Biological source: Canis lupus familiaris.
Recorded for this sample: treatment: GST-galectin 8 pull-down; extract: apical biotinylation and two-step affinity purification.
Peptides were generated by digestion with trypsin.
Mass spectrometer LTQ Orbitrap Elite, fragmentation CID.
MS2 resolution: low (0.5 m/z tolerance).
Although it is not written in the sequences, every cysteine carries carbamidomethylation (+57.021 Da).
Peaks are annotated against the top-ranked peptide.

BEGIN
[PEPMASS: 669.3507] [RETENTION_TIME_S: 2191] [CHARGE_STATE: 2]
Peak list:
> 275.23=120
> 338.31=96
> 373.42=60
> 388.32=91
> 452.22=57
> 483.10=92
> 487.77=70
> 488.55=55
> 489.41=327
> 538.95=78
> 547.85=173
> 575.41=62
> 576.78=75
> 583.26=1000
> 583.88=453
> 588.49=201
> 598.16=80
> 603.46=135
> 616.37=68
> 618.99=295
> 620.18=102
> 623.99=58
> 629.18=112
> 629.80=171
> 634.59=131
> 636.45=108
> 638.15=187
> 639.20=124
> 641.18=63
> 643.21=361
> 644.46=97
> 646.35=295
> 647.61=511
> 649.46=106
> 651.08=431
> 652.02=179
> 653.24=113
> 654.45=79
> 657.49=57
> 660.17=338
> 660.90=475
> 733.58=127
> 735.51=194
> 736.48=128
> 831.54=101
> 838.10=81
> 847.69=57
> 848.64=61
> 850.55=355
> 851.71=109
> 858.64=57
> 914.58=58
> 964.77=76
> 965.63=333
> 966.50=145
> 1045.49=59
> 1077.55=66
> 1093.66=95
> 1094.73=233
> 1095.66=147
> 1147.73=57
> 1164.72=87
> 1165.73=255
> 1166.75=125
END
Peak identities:
  643.21 y5
  965.63 y8 +QPP
  1094.73 y9 +E
  547.85 y9++
  373.42 b3 +NEE
  598.16 b5 +QP
  964.77 b8 +PRL
  1077.55 y9-NH3
  538.95 y9-H2O++
  660.17 precursor-H2O++
  966.50 y8 M+1
  1095.66 y9 M+1
Ranked matches:
  NEEQPPRLAQR	unlikely
Measured neutral mass: 1336.687 Da